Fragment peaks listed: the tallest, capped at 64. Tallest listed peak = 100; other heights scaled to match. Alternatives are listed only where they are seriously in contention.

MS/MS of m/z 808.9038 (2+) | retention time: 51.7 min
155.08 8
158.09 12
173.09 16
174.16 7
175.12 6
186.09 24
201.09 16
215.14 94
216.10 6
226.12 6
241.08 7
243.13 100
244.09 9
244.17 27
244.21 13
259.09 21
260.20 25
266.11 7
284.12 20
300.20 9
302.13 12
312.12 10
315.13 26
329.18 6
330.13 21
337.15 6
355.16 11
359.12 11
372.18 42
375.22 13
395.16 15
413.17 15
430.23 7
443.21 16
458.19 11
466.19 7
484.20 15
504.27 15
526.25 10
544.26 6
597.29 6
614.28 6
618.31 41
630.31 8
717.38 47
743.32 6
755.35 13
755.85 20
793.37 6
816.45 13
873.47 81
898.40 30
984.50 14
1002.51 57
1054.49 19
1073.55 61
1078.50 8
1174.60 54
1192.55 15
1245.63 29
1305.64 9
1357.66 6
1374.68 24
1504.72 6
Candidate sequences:
- IEEATAEGVVNEDIK - 0.99
Modifications: none; Calculated mass: 1615.7941 Da; Intensity explained: 72%; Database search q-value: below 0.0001; Taxon: Entamoeba histolytica; Measured neutral mass: 1615.793 Da; Order taken from the database: I1-E2, I14-K15
Fragment annotation:
155.08 8 int AT-H2O
158.09 12 ?
173.09 16 int AT
174.16 7 ?
175.12 6 ?
186.09 24 ?
201.09 16 int EA
215.14 94 a2
216.10 6 int NE-CO
226.12 6 ?
241.08 7 int EE-H2O
243.13 100 b2
244.09 9 int NE
244.17 27 ?
244.21 13 ?
259.09 21 int EE
260.20 25 y2
266.11 7 ?
284.12 20 int EAT-H2O
300.20 9 ?
302.13 12 int EAT
312.12 10 int EEA-H2O
315.13 26 ?
329.18 6 ?
330.13 21 int EEA
337.15 6 ?
355.16 11 ?
359.12 11 int NED
372.18 42 b3
375.22 13 y3
395.16 15 ?
413.17 15 ?
430.23 7 ?
443.21 16 b4
458.19 11 int VNED
466.19 7 ?
484.20 15 ?
504.27 15 y4
526.25 10 b5-H2O
544.26 6 b5
597.29 6 b6-H2O
614.28 6 ?
618.31 41 y5
630.31 8 ?
717.38 47 y6
743.32 6 ?
755.35 13 ?
755.85 20 ?
793.37 6 ?
816.45 13 y7
873.47 81 y8
898.40 30 ?
984.50 14 y9-H2O
1002.51 57 y9
1054.49 19 ?
1073.55 61 y10
1078.50 8 ?
1174.60 54 y11
1192.55 15 ?
1245.63 29 y12
1305.64 9 ?
1357.66 6 y13-NH3
1374.68 24 y13
1504.72 6 ?

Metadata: Sample from Entamoeba histolytica HM-1:IMSS. The sample: strain: HM-1:IMSS; material: trophozoites; genotype: HA-EhRacM overexpression; treatment: DSP crosslinking; medium: BIS medium; extract: anti-HA co-immunoprecipitation eluate. Protein cleavage by trypsin. These spectra were measured on Orbitrap Fusion Lumos.